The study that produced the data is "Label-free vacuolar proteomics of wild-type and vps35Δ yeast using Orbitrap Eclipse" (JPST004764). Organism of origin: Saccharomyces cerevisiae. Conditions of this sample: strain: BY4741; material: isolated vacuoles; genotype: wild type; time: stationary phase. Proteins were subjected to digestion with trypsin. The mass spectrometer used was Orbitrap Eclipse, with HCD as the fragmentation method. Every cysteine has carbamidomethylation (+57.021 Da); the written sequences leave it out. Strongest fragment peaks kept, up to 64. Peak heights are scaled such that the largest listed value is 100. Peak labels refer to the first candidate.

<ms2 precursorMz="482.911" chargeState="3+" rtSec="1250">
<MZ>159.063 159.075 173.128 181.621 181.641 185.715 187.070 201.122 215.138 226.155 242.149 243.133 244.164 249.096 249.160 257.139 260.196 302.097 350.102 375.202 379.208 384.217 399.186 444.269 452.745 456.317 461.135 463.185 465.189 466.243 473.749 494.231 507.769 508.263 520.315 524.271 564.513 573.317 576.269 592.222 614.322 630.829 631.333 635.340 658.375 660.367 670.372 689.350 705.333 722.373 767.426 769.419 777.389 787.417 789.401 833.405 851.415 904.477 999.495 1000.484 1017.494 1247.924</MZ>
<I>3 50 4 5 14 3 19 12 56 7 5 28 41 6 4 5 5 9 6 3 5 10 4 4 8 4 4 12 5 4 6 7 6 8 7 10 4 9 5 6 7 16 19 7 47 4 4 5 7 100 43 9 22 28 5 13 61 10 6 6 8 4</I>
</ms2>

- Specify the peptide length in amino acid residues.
  The peptide has 13 residues.

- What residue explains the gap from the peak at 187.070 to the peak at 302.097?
  A residue mass of 115.027, that of aspartate (D), matches the observed gap of 115.027.

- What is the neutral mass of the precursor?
  It is 1445.711 Da, since (m/z − 1.00728) × 3 gives that value.

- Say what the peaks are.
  [(159.075, "a2"), (187.070, "b2"), (226.155, "y2-H2O"), (244.164, "y2"), (302.097, "b3"), (379.208, "int LQH"), (384.217, "y7²⁺"), (452.745, "y8²⁺"), (494.231, "int DLQH"), (507.769, "y9-H2O²⁺"), (508.263, "y9-NH3²⁺"), (524.271, "int PPETV"), (573.317, "y5"), (630.829, "y11²⁺"), (631.333, "y11²⁺ 13C"), (670.372, "y6"), (767.426, "y7"), (904.477, "y8")]

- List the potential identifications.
  DADLQHPPETVPK
Estimated confidence: 99%

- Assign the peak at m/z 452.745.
  m/z 452.745: y8²⁺, the last 8 residues (HPPETVPK), charge 2+.